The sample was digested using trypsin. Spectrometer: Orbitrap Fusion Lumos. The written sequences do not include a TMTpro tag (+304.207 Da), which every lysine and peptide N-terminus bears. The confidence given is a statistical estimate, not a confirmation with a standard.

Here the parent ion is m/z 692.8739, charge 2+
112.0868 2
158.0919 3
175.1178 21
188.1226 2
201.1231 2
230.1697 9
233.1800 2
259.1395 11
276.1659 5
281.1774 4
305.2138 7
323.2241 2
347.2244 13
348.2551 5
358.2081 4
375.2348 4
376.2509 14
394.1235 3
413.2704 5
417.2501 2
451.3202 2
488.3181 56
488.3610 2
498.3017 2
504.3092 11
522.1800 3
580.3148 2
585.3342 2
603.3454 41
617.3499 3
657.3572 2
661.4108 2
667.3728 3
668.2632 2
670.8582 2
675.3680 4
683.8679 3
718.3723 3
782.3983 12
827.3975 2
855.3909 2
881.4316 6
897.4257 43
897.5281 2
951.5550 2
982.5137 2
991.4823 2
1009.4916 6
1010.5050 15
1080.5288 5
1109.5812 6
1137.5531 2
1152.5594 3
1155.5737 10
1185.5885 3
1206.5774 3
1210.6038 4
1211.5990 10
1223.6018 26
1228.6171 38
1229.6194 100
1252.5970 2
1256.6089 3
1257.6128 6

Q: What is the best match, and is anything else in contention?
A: {"AQYDDIVTR": 0.99}

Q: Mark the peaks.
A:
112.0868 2 imm(R-NH3)
158.0919 3 y1-NH3
175.1178 21 y1
188.1226 2 ?
201.1231 2 internal VT
230.1697 9 ?
233.1800 2 ?
259.1395 11 y2-NH3
276.1659 5 y2
281.1774 4 ?
305.2138 7 intact tag
323.2241 2 ?
347.2244 13 ?
348.2551 5 a1
358.2081 4 y3-NH3
375.2348 4 y3
376.2509 14 b1
394.1235 3 internal YDD
413.2704 5 ?
417.2501 2 ?
451.3202 2 ?
488.3181 56 y4
488.3610 2 ?
498.3017 2 ?
504.3092 11 b2
522.1800 3 internal QYDD
580.3148 2 ?
585.3342 2 y5-H2O
603.3454 41 y5
617.3499 3 ?
657.3572 2 ?
661.4108 2 ?
667.3728 3 b3
668.2632 2 ?
670.8582 2 ?
675.3680 4 ?
683.8679 3 precursor-H2O^2
718.3723 3 y6
782.3983 12 b4
827.3975 2 ?
855.3909 2 ?
881.4316 6 y7
897.4257 43 b5
897.5281 2 ?
951.5550 2 ?
982.5137 2 a6
991.4823 2 y8-H2O
1009.4916 6 y8
1010.5050 15 b6
1080.5288 5 ?
1109.5812 6 b7
1137.5531 2 ?
1152.5594 3 ?
1155.5737 10 ?
1185.5885 3 ?
1206.5774 3 ?
1210.6038 4 ?
1211.5990 10 ?
1223.6018 26 ?
1228.6171 38 ?
1229.6194 100 ?
1252.5970 2 ?
1256.6089 3 ?
1257.6128 6 ?

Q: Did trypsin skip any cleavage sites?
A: No missed cleavages.

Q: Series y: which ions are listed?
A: y1, y2, y3, y4, y5, y6, y7 and y8.